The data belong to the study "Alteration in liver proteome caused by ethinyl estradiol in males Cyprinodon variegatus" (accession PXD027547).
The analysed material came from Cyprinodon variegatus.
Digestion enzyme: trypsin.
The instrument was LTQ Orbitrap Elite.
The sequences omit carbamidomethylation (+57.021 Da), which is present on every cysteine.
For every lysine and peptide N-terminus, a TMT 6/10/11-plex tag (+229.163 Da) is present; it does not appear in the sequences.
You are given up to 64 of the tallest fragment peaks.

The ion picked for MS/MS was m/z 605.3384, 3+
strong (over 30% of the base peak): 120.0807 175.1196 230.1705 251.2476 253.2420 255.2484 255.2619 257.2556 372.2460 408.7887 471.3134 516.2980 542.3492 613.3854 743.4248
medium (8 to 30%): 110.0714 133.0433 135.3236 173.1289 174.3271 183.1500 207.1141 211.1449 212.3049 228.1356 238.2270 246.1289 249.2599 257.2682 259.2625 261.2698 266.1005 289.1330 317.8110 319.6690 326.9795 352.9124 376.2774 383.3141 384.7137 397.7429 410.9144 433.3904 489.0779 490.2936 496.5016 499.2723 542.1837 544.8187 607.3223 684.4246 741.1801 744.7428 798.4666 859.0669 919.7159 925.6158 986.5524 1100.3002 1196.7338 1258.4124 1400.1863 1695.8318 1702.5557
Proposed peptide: AAVAAANCINIPLMR
Conf.: almost certain
Formula: C75[13C]4H137N22[15N]O21S2 | Intensity explained: 34% | Cleavages seen: 9 of 14 | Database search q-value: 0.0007 | Source protein: Sidoreflexin (A0A3Q2D955) | Protein positions: 183-197 | Taxon: Cyprinodon variegatus | Neutral mass: 1812.993 Da | Cleavage: one end was not made by the enzyme | Residues the ladder does not order: A1-A2, C8-I9, N10-I11, P12-M14
Peak labels: 133.0433 is C(cam) immonium | 175.1196 is y1 | 230.1705 is cleaved tag | 289.1330 is y2-NH3 | 372.2460 is b2 | 471.3134 is b3 | 499.2723 is y4-NH3 | 516.2980 is y4 | 542.3492 is b4 | 613.3854 is b5 | 684.4246 is b6 | 743.4248 is y6 | 798.4666 is b7